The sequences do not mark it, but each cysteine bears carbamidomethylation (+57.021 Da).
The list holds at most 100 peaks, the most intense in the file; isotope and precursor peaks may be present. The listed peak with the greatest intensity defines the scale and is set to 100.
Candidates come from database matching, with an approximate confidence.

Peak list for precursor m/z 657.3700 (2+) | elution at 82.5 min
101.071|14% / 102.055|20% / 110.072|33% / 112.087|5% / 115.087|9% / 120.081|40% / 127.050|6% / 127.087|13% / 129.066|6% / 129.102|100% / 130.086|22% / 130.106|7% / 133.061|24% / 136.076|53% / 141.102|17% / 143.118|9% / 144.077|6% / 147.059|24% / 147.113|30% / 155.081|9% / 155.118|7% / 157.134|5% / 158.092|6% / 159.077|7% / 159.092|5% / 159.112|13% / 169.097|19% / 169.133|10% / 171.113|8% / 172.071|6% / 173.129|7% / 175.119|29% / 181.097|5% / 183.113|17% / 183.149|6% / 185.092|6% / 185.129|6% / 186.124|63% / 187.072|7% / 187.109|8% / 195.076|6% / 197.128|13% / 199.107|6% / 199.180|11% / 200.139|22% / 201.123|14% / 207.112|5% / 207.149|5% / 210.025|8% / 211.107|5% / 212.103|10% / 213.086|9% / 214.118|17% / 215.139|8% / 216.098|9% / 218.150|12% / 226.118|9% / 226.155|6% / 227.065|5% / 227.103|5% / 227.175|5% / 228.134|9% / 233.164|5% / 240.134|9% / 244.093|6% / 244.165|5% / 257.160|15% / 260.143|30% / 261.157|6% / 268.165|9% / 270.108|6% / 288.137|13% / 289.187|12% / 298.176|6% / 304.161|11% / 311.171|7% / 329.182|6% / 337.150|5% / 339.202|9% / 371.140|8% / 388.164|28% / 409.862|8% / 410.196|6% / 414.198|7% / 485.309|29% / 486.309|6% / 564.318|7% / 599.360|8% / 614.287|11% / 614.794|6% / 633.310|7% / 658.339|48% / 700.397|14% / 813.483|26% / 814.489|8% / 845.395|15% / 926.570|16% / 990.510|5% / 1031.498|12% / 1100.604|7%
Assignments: 129.10 is y1-H2O+, 130.09 is y1-NH3+, 130.11 is y1-H2O+ M+1, 147.11 is y1+, 200.14 is y2-H2O+, 201.12 is y2-NH3+, 218.15 is y2+, 289.19 is y3+, 371.14 is b3-NH3+, 388.16 is b3+, 485.31 is y5+, 486.31 is y5+ M+1, 700.40 is y7+, 813.48 is y8+, 814.49 is y8+ M+1, 926.57 is y9+
Candidate sequences:
1. (+43.01)-NVMILTNPVAAK (confidence 90%)
Modifications: carbamylation on the N-terminus; Matched intensity: 27%; Bonds covered: 7 of 11; Protein match: Testin (TES, Q9UGI8); Location: 90-101; Neutral mass: 1312.725 Da; Residues whose order the peaks leave open: N1-M3, T6-N7, P8-V9

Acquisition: Source species: Homo sapiens. Recorded for this sample: material: peripheral blood mononuclear cells; treatment: inflammatory stimulation plus dexamethasone; extract: cytoplasmic proteins. Protein digestion was performed with trypsin. Acquired with HCD fragmentation.